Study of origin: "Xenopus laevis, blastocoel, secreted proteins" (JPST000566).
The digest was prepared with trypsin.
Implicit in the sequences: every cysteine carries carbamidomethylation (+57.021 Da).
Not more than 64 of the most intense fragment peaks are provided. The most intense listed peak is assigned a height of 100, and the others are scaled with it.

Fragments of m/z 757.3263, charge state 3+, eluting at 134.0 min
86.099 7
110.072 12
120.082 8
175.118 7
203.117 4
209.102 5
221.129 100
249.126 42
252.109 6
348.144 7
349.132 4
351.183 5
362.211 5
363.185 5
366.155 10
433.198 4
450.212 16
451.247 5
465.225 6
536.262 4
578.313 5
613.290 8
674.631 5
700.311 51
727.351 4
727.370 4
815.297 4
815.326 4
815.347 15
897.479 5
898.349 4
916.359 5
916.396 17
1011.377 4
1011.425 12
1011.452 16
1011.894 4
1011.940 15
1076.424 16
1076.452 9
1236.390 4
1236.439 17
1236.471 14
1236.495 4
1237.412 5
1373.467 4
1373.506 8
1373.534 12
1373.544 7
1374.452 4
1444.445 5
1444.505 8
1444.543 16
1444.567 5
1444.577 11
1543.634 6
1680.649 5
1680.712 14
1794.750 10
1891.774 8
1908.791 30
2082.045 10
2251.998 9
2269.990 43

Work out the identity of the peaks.
86.099 (imm(L/I)); 110.072 (imm(H)); 120.082 (imm(F)); 175.118 (y(1)); 209.102 (int. AH); 221.129 (a(2)); 249.126 (b(2)); 252.109 (int. NH); 351.183 (int. NHV); 362.211 (b(3)); 363.185 (y(3)); 366.155 (int. NNH); 433.198 (y(4)-17); 450.212 (y(4)); 465.225 (int. NNHV); 613.290 (y(5)); 674.631 (y(17)^3+); 700.311 (y(6)); 727.351 (b(6)); 815.326 (y(7)); 897.479 (b(8)); 898.349 (y(8)-18); 916.396 (y(8)); 1011.425 (y(17)^2+); 1011.940 (y(17)^2+ iso1); 1076.424 (y(9)); 1076.452 (y(18)-17^2+); 1236.439 (y(10)); 1373.506 (y(11)); 1444.543 (y(12)); 1543.634 (y(13)); 1680.649 (y(14)); 1794.750 (y(15)); 1891.774 (y(16)-17); 1908.791 (y(16)); 2269.990 (parent)

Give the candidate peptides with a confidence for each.
- TFINNHVAHCCTDSYSGMR | firm